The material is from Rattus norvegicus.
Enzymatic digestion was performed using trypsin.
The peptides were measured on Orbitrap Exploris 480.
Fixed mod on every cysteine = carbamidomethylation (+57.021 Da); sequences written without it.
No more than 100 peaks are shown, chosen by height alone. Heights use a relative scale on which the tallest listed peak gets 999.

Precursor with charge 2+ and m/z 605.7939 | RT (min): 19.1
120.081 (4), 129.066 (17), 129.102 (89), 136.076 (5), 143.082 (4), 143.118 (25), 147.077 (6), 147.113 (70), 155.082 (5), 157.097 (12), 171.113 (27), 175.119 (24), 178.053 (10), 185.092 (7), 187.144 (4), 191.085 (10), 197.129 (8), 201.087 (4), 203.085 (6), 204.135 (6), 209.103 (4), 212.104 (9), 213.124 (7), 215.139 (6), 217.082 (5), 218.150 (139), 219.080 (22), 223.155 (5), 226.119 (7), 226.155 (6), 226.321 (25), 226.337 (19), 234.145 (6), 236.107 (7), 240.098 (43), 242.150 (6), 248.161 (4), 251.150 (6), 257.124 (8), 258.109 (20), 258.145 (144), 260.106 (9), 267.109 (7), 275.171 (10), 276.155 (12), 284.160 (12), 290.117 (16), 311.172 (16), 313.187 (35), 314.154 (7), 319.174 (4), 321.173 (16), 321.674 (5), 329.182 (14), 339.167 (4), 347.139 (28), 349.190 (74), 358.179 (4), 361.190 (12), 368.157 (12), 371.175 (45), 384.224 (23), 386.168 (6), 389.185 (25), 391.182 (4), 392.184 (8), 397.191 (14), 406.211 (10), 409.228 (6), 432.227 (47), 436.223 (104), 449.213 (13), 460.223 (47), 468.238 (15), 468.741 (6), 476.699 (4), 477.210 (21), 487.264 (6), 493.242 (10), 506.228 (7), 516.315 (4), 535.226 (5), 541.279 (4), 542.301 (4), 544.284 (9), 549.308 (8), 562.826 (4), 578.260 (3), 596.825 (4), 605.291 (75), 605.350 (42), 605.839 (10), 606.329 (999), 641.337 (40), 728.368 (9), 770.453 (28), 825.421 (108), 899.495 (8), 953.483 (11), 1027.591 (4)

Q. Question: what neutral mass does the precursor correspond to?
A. 1209.573 Da, where the mass equals 2 times (m/z − 1.00728).

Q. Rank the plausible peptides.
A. EQQPSPGPAGSR
P(correct): 0.99
Other possibilities: none found

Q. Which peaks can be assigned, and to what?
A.
m/z 175.119: y1
m/z 240.098: b2-18
m/z 258.109: b2
m/z 319.174: y3
m/z 321.173: y7^2
m/z 321.674: y7^2 13C
m/z 368.157: b3-18
m/z 386.168: b3
m/z 468.238: y10-18^2
m/z 468.741: y10-18^2 13C
m/z 487.264: y5
m/z 541.279: y11^2
m/z 544.284: y6
m/z 641.337: y7
m/z 728.368: y8
m/z 825.421: y9
m/z 953.483: y10

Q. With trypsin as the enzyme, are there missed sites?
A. Missed cleavages: none.

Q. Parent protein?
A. Similar to FLJ00414 protein (Predicted), isoform CRA_b (RGD1304675_predicted, A6IUN1), residues 225 to 236; the same sequence is also encoded elsewhere (other genes: 1).

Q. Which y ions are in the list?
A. y1, y3, y5, y6, y7, y8, y9, y10 and y11.